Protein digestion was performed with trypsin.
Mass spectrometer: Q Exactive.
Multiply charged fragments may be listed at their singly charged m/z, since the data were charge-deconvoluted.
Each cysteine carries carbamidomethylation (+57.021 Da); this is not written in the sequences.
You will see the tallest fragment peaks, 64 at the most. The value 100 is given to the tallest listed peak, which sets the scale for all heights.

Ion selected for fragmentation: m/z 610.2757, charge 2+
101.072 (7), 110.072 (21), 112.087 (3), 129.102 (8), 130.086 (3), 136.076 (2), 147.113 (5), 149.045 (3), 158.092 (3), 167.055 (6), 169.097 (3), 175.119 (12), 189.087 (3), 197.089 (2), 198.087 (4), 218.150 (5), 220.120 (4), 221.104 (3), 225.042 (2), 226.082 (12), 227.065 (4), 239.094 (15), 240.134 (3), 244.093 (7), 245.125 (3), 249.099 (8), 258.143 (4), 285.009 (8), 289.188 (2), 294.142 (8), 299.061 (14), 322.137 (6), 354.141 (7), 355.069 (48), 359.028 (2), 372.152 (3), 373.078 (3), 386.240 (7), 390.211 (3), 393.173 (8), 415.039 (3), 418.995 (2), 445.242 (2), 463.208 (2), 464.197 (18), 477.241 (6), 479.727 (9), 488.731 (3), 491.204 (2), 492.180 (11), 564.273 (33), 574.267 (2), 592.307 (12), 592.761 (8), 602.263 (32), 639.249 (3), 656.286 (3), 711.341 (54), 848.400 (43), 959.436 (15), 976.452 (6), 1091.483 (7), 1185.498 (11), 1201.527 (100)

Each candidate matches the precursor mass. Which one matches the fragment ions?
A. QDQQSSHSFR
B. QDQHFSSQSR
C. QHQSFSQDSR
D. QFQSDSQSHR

The answer is B, QDQHFSSQSR. A count of matched b and y ions gives 7 for A, 12 for B, 2 for C and 2 for D.

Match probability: 99%
Fragment ions: {"y6": 711.34, "y7": 848.40, "y5": 564.27, "imm H": 110.07, "y8-NH3": 959.44, "y1": 175.12, "b2-H2O": 226.08, "b4-NH3": 492.18, "y8-H2O 2+": 479.73, "y9": 1091.48, "a1": 101.07, "b2": 244.09, "b3-H2O": 354.14, "y4": 477.24, "internal FSS": 322.14, "y8": 976.45, "b2-NH3": 227.07, "y1-NH3": 158.09, "y3": 390.21, "b3": 372.15, "b5": 656.29, "y2-NH3": 245.13, "b5-NH3": 639.25, "imm R-NH3": 112.09, "y8 2+": 488.73, "b4-H2O": 491.20}